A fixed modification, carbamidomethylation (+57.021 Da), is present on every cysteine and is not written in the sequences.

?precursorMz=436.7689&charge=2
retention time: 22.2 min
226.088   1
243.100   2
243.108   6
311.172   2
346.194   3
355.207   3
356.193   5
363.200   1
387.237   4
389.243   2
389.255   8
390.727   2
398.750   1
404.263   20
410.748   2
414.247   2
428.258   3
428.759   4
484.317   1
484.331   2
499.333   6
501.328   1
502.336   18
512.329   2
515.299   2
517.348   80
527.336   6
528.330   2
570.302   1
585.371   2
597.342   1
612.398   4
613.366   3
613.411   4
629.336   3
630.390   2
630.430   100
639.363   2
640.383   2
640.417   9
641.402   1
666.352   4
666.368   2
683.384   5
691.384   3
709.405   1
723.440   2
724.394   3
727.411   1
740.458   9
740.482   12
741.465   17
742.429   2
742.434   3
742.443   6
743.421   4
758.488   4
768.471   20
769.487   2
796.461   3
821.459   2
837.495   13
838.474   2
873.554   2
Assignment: NQLITRK, about even, 50% or NQIITRK, about even, 50%
Mass alone cannot separate the I and L versions.
Peaks accounted for (best match):
404.263  y3
517.348  y4
630.430  y5
758.488  y6
243.108  b2
356.193  b3
387.237  y3-17
499.333  y4-18
613.411  y5-17
740.482  y6-18
741.465  y6-17
709.405  b6-17
355.207  b6-17^2+
428.258  p-17^2+

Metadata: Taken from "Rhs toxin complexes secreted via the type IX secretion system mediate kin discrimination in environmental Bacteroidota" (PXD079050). The sample originates from Chryseobacterium nematophagum. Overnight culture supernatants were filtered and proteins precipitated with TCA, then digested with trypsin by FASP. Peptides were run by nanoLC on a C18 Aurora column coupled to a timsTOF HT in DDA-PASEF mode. Recorded for this sample: material: culture supernatant (secreted proteins); genotype: wild type; time: overnight culture; extract: TCA precipitation. Peptides were generated by digestion with trypsin. Instrument of acquisition: timsTOF HT.